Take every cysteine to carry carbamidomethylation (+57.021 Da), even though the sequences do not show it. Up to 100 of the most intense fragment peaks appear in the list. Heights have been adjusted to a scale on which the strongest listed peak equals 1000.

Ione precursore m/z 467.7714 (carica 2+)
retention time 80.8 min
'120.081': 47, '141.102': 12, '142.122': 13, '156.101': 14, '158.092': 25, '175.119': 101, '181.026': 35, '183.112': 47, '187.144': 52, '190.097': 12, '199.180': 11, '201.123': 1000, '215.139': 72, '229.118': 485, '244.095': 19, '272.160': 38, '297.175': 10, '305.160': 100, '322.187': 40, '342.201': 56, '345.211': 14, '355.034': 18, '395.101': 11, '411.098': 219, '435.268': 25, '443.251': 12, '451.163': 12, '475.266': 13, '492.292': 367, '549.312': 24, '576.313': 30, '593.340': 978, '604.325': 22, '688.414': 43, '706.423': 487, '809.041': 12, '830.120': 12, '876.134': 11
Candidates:
#1 DLITGIFR (confident, 99%)
Backbone bonds with an ion: 6 of 7; Precursor neutral mass: 933.528 Da; Order not fixed by the main ion series: D1-L2
Ions assigned: a2 (201.123), y5 (593.340), y6 (706.423), b2 (229.118), y4 (492.292), y1 (175.119), y2-NH3 (305.160), internal IT (215.139), b3 (342.201), internal IT-CO (187.144), immonium F (120.081), y6-H2O (688.414), y2 (322.187), internal ITG (272.160), y5-NH3 (576.313), y3 (435.268), y1-NH3 (158.092), y4-NH3 (475.266), b4 (443.251), y5^2+ (297.175)

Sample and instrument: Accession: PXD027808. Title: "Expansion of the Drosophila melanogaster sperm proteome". Organism: Drosophila melanogaster. Sample details: strain: w1118; material: sperm from seminal vesicles; time: 7 days old; medium: cornmeal medium. Protein cleavage by trypsin. The instrument was Q Exactive.